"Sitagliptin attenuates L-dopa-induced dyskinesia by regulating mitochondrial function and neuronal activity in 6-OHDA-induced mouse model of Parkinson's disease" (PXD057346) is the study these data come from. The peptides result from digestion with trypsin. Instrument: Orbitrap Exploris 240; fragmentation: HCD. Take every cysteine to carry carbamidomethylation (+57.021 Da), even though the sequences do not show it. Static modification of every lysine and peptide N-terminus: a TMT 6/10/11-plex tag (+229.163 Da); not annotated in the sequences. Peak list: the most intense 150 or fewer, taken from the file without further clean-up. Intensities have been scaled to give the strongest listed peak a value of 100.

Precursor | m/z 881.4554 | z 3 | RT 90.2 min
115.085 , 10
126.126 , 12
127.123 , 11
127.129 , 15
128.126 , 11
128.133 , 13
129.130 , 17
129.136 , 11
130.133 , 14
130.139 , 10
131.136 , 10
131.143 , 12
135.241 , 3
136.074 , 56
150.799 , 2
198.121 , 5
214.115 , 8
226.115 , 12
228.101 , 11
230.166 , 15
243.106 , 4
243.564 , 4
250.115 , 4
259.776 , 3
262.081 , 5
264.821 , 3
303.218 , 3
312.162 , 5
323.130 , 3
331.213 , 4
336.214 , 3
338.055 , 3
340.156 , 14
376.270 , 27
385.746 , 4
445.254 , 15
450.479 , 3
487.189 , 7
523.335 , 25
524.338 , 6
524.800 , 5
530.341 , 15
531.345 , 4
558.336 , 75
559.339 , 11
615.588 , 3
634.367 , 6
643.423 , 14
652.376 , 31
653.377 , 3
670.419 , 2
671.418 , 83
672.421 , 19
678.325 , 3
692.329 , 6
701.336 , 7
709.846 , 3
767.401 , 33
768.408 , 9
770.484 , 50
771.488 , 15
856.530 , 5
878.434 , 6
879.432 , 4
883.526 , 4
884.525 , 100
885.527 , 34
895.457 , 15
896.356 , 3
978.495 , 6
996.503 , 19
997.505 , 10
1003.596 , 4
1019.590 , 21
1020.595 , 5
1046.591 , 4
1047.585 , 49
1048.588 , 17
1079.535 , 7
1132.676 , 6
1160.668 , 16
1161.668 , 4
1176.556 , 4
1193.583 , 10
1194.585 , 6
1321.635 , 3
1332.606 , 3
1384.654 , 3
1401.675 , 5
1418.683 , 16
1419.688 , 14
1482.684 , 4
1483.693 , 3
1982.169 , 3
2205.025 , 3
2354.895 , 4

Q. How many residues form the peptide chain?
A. 18 amino acid residues.

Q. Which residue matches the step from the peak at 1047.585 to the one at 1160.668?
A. Peak-to-peak difference 113.083; matches leucine or isoleucine (L/I), residue mass 113.084.

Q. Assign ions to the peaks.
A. 376.270 y1, 523.335 y2, 652.376 y3, 767.401 y4, 895.457 y5, 996.503 y6, 1482.684 y10, 331.213 b1, 445.254 b2, 558.336 b3, 671.418 b4, 770.484 b5, 884.525 b6, 1047.585 b7, 1160.668 b8, 634.367 y3-18, 878.434 y5-17, 978.495 y6-18, 1079.535 y7-64, 1193.583 y8-64, 1321.635 y9-64, 1418.683 y10-64, 303.218 a1, 530.341 a3, 643.423 a4, 856.530 a6, 1019.590 a7, 1132.676 a8, 198.121 int PQ-28, 214.115 int VN, 226.115 int PQ, 243.106 int QN, 262.081 int NM(+15.99), 340.156 int PQN, 487.189 int PQNM(+15.99), 136.074 imm(Y), 230.166 intact tag, 126.126 reporter ion, 127.123 reporter ion, 127.129 reporter ion, 128.126 reporter ion, 128.133 reporter ion, 129.130 reporter ion, 129.136 reporter ion, 130.133 reporter ion, 130.139 reporter ion, 131.136 reporter ion, 131.143 reporter ion, 524.338 y2 13C, 531.345 a3 13C, 559.339 b3 13C, 653.377 y3 13C, 672.421 b4 13C, 768.408 y4 13C, 771.488 b5 13C, 879.432 y5-17 13C, 885.527 b6 13C, 997.505 y6 13C, 1020.595 a7 13C, 1048.588 b7 13C, 1161.668 b8 13C, 1194.585 y8-64 13C, 1419.688 y10-64 13C, 1483.693 y10 13C

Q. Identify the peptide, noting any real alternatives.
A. TNLIVNYLPQNM(+15.99)TQDEFK (prob. 99%)

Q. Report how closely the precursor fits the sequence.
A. Since the calculated m/z is 881.4682, the error works out to -14.5 ppm.

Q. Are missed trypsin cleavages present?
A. No.

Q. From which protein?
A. ELAV-like protein 3 (Elavl3, Q60900), residues 39 to 56.